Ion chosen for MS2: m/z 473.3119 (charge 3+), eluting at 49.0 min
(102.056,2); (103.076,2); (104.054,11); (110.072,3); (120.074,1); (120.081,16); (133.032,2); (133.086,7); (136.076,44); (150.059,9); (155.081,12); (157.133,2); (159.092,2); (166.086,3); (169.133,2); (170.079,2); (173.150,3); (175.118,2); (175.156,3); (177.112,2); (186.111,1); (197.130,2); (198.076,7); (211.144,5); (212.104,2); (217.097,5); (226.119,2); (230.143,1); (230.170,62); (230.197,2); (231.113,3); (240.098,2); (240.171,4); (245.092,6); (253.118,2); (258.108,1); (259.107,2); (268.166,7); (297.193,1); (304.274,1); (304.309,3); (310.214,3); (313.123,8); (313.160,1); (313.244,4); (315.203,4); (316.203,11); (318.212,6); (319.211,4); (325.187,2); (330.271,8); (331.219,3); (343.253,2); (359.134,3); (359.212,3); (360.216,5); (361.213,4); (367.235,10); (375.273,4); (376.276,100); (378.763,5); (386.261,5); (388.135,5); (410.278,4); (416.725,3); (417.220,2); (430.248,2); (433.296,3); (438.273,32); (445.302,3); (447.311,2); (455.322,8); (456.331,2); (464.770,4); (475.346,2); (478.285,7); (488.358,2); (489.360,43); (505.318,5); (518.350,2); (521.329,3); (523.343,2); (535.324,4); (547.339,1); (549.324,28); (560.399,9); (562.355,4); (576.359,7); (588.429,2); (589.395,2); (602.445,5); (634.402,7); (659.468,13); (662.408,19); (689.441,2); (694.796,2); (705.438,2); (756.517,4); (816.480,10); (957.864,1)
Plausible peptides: {"[+229.1629]-TFALPGIIK[+229.1629]": "99%"}
Bond coverage: 8 of 8 | Protein: F-BAR domain only protein 2 (Fcho2, D3ZYR1) | Species: Rattus norvegicus | Measured neutral mass: 1416.914 Da
Identified fragments:
376.276 → y1
489.360 → y2
602.445 → y3
659.468 → y4
756.517 → y5
378.763 → y5^2
331.219 → b1
478.285 → b2
549.324 → b3
662.408 → b4
816.480 → b6
521.329 → a3
268.166 → internal-LPG
120.081 → imm F
230.170 → tag ion

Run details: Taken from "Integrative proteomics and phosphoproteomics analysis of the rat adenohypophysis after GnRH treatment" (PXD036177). The biological material was derived from Rattus norvegicus. Recorded for this sample: material: adenohypophysis; multiplexed conditions: negative control and GnRH (gonadorelin) treated. Protein digestion was performed with trypsin. Instrument = Q Exactive HF; fragmentation = HCD.